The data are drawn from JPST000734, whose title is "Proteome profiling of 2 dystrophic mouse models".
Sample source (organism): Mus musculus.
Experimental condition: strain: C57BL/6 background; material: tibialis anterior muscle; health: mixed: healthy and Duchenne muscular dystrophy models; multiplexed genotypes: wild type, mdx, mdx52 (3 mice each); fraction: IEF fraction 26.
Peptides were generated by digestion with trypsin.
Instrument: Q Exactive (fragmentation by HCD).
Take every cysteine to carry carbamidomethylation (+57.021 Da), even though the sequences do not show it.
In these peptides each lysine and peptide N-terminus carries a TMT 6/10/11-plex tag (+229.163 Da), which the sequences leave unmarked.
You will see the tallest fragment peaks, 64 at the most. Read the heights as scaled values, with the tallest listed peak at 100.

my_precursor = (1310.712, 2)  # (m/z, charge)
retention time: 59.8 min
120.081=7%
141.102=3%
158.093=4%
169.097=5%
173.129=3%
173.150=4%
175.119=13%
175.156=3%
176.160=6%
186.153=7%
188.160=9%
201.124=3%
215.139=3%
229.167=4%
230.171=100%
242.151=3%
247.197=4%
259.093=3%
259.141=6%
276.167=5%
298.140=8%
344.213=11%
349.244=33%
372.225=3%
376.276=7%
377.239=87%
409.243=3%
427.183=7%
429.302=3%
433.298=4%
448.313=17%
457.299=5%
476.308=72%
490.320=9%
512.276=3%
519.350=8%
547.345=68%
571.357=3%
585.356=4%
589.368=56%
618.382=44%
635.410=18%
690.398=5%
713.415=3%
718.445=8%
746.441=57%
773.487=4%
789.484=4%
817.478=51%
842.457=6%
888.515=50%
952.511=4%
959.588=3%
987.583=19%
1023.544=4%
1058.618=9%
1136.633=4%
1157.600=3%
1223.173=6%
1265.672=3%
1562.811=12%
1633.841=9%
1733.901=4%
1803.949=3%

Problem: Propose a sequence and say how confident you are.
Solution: FVAAQAAVAPAEELAFTDSLITR
Assignment confidence: 99%
Also possible: none close

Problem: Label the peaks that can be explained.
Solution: {"175.119": "y1", "276.167": "y2", "589.368": "y5", "952.511": "y8", "1023.544": "y9", "1136.633": "y10", "1265.672": "y11", "1562.811": "y14", "1633.841": "y15", "1803.949": "y17", "377.239": "b1", "476.308": "b2", "547.345": "b3", "618.382": "b4", "746.441": "b5", "817.478": "b6", "888.515": "b7", "987.583": "b8", "1058.618": "b9", "158.093": "y1-NH3", "259.141": "y2-NH3", "372.225": "y3-NH3", "571.357": "y5-H2O", "349.244": "a1", "448.313": "a2", "519.350": "a3", "718.445": "a5", "789.484": "a6", "959.588": "a8", "141.102": "int. AP-CO", "169.097": "int. AP", "173.129": "int. SL-CO", "201.124": "int. SL", "215.139": "int. IT", "242.151": "int. VAA", "259.093": "int. EE", "298.140": "int. PAE", "427.183": "int. PAEE", "120.081": "immonium F", "230.171": "whole tag"}

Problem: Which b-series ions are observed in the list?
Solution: b1, b2, b3, b4, b5, b6, b7, b8 and b9.

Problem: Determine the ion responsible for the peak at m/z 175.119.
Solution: m/z 175.119 is y1: the last residue (R), charge 1+.

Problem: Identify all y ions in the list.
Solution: y1, y2, y5, y8, y9, y10, y11, y14, y15 and y17.

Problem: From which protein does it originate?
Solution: Geranylgeranyl transferase type-2 subunit alpha (Rabggta, Q9JHK4), residues 151 to 173.